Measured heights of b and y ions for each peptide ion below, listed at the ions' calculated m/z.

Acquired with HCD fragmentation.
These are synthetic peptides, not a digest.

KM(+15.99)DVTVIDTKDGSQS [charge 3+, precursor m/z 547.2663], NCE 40
106.050/0.961 y1
234.108/0.057 y2
276.138/0.119 b2
391.165/0.164 b3
490.233/0.439 b4
591.281/0.837 b5
621.284/0.293 y6
690.349/1.000 b6
722.332/0.296 y7
837.358/0.302 y8
918.460/0.119 b8
950.443/0.099 y9

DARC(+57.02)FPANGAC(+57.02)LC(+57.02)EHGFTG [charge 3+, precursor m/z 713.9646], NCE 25
177.087/0.557 y2
187.071/0.280 b2
374.166/0.291 b6²⁺
409.684/0.281 b7²⁺
466.706/0.175 b8²⁺
495.217/1.000 b9²⁺
518.236/0.117 y5
530.735/0.436 b10²⁺
540.716/0.327 y9²⁺
610.750/0.208 b11²⁺
650.271/0.703 b5
745.811/0.158 y14²⁺
807.309/0.342 y7
818.361/0.420 b7
920.393/0.505 y8
932.404/0.306 b8
982.403/0.602 b17²⁺
989.426/0.130 b9
1060.463/0.241 b10
1080.424/0.577 y9

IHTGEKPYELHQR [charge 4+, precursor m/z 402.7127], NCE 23
175.119/0.028 y1
220.622/0.087 y3²⁺
251.150/0.357 b2
277.164/0.229 y4²⁺
303.178/0.133 y2
314.831/0.365 y7³⁺
333.682/0.027 b6²⁺
341.685/0.010 y5²⁺
352.198/0.053 b3
357.530/0.027 y8³⁺
382.208/0.007 b7²⁺
400.544/0.005 y9³⁺
409.219/0.022 b4
419.551/0.084 y10³⁺
423.217/0.095 y6²⁺
435.891/0.042 b11³⁺
440.236/0.120 y3
453.233/1.000 y11³⁺
463.740/0.015 b8²⁺
471.743/0.755 y7²⁺
478.577/0.006 b12³⁺
498.920/0.894 y12³⁺
528.261/0.110 b9²⁺
535.791/0.034 y8²⁺
538.262/0.154 b5
553.320/0.060 y4
584.803/0.021 b10²⁺
600.312/0.016 y9²⁺
628.823/0.042 y10²⁺
666.357/0.038 b6
679.347/0.046 y11²⁺
682.363/0.061 y5
845.426/0.032 y6
942.479/0.015 y7

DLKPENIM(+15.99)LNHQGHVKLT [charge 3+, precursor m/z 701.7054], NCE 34
120.066/0.273 y1
229.118/0.451 b2
233.150/0.417 y2
357.213/0.179 b3
361.245/1.000 y3
460.313/0.239 y4
583.309/0.101 b5
597.372/0.153 y5
654.393/0.245 y6
697.352/0.296 b6
760.904/0.119 y13²⁺
810.436/0.102 b7
822.402/0.216 b14²⁺
825.425/0.154 y14²⁺
873.951/0.700 y15²⁺
919.511/0.161 y8
1033.554/0.182 y9
1146.638/0.114 y10

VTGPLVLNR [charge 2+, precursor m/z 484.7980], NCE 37
175.119/0.315 y1
201.123/0.177 b2
289.162/0.094 y2
356.229/0.277 y6²⁺
384.740/0.026 y7²⁺
402.246/0.590 y3
468.282/0.036 b5
501.314/0.835 y4
614.398/0.541 y5
711.451/0.291 y6
768.473/1.000 y7
869.520/0.403 y8

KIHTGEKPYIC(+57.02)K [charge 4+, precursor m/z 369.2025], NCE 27
127.087/0.003 b3³⁺
147.113/0.209 y1
190.126/0.101 b3²⁺
210.617/0.030 y3²⁺
240.650/0.016 b4²⁺
242.186/0.025 b2
269.161/0.042 b5²⁺
297.840/0.010 b8³⁺
307.143/1.000 y2
333.682/0.025 b6²⁺
340.675/0.789 y5²⁺
352.194/0.076 b9³⁺
365.855/0.228 y9³⁺
379.245/0.163 b3
389.889/0.027 b10³⁺
397.730/0.019 b7²⁺
404.723/0.188 y6²⁺
411.541/0.458 y10³⁺
420.228/0.649 y3
443.232/0.956 b11³⁺
446.256/0.013 b8²⁺
449.236/0.489 y11³⁺
469.244/0.075 y7²⁺
497.755/0.768 y8²⁺
527.788/0.030 b9²⁺
548.279/0.548 y9²⁺
583.291/0.362 y4
616.808/0.062 y10²⁺
666.357/0.055 b6
680.344/0.686 y5
808.439/0.061 y6
891.505/0.006 b8
937.481/0.009 y7
994.503/0.021 y8

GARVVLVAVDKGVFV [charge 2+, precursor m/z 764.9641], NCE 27
265.155/0.118 y2
285.167/0.040 b3
383.750/0.039 b8²⁺
483.304/0.084 b5
549.340/0.137 y5
583.356/0.479 b12²⁺
596.388/0.144 b6
632.890/1.000 b13²⁺
664.366/0.113 y6
695.456/0.430 b7
706.425/0.310 b14²⁺
763.435/0.039 y7
766.493/0.322 b8
834.472/0.093 y8
865.562/0.533 b9
933.540/0.050 y9
980.589/0.350 b10
1108.684/0.085 b11
1264.774/0.053 b13

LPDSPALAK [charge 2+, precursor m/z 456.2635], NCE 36
147.113/0.323 y1
211.144/0.094 b2
218.150/0.379 y2
326.171/0.013 b3
331.234/0.221 y3
399.721/0.719 y8²⁺
402.271/0.064 y4
499.324/0.529 y5
510.256/0.014 b5
581.293/0.224 b6
586.356/0.779 y6
701.383/1.000 y7
798.436/0.394 y8

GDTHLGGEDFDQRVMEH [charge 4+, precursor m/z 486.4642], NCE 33
156.077/1.000 y1
173.056/0.051 b2
285.119/0.057 y2
336.168/0.010 y5²⁺
400.198/0.256 y6²⁺
411.162/0.040 b4
416.160/0.039 y3
457.711/0.114 y7²⁺
515.228/0.016 y4
524.246/0.038 b5
531.245/0.111 y8²⁺
557.251/0.021 y14³⁺
581.268/0.030 b6
588.759/0.113 y9²⁺
638.289/0.035 b7
671.329/0.023 y5
710.302/0.086 y12²⁺
766.844/0.053 y13²⁺
799.388/0.025 y6
882.359/0.017 b9
914.415/0.016 y7
1176.510/0.012 y9

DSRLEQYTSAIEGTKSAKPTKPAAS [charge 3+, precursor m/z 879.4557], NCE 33
106.050/0.034 y1
177.087/0.065 y2
203.066/0.030 b2
248.124/0.059 y3
345.177/1.000 y4
359.167/0.110 b3
365.180/0.041 b6²⁺
446.712/0.088 b7²⁺
472.251/0.168 b4
473.272/0.118 y5
479.272/0.049 y10²⁺
497.235/0.086 b8²⁺
540.751/0.047 b9²⁺
543.319/0.056 y11²⁺
576.270/0.056 b10²⁺
593.843/0.053 y12²⁺
601.294/0.187 b5
622.354/0.166 y13²⁺
632.812/0.059 b11²⁺
671.372/0.432 y7
686.875/0.097 y14²⁺
729.353/0.180 b6
799.467/0.171 y8
870.504/0.159 y9
883.931/0.159 b16²⁺
892.416/0.166 b7
919.450/0.153 b17²⁺
957.536/0.306 y10
983.497/0.434 b18²⁺
993.464/0.118 b8
1080.496/0.111 b9
1082.548/0.173 b20²⁺
1083.058/0.124 y21²⁺
1085.631/0.062 y11
1146.595/0.592 b21²⁺
1151.533/0.452 b10
1243.700/0.056 y13
1264.617/0.163 b11
1372.743/0.090 y14
1393.659/0.155 b12
1450.681/0.054 b13

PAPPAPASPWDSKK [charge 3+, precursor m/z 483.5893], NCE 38
147.113/0.311 y1
169.097/0.629 b2
266.150/0.924 b3
275.208/0.082 y2
362.240/0.240 y3
363.203/0.093 b4
380.703/0.252 y6²⁺
424.219/0.063 y7²⁺
434.240/1.000 b5
477.267/0.250 y4
508.264/0.155 y9²⁺
602.330/0.120 b7
640.835/0.062 y12²⁺
663.346/0.303 y5
689.362/0.047 b8
760.399/0.450 y6
847.431/0.179 y7
918.468/0.058 y8
1015.521/0.090 y9

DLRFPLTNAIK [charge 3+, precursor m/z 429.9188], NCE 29
147.113/0.147 y1
193.113/0.018 b3²⁺
223.142/0.007 y4²⁺
229.118/0.054 b2
260.197/0.135 y2
266.648/0.063 b4²⁺
273.666/0.037 y5²⁺
315.174/0.445 b5²⁺
331.234/0.104 y3
371.716/0.038 b6²⁺
378.734/0.065 y7²⁺
385.219/0.266 b3
422.240/0.037 b7²⁺
445.277/0.192 y4
479.261/0.009 b8²⁺
514.780/0.012 b9²⁺
530.319/0.184 y9²⁺
532.288/1.000 b4
546.325/0.838 y5
586.861/0.026 y10²⁺
629.341/0.020 b5
659.409/0.134 y6
742.425/0.138 b6
756.461/0.030 y7
843.472/0.012 b7
1028.552/0.009 b9

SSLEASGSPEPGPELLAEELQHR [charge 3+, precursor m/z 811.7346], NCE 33
175.071/0.043 b2
175.119/0.116 y1
288.155/0.071 b3
312.178/0.062 y2
417.198/0.075 b4
440.236/0.065 y3
488.235/0.040 b5
553.320/0.084 y4
575.267/0.014 b6
667.857/0.097 y11²⁺
682.363/0.080 y5
696.367/0.065 y12²⁺
719.321/0.013 b8
744.894/1.000 y13²⁺
809.415/0.021 y14²⁺
811.406/0.126 y6
857.942/0.194 y15²⁺
882.443/0.211 y7
901.458/0.041 y16²⁺
929.968/0.032 y17²⁺
973.484/0.058 y18²⁺
995.527/0.129 y8
1009.003/0.050 y19²⁺
1108.611/0.065 y9
1237.654/0.018 y10
1334.706/0.070 y11
1391.728/0.046 y12
1488.781/0.211 y13
1714.876/0.010 y15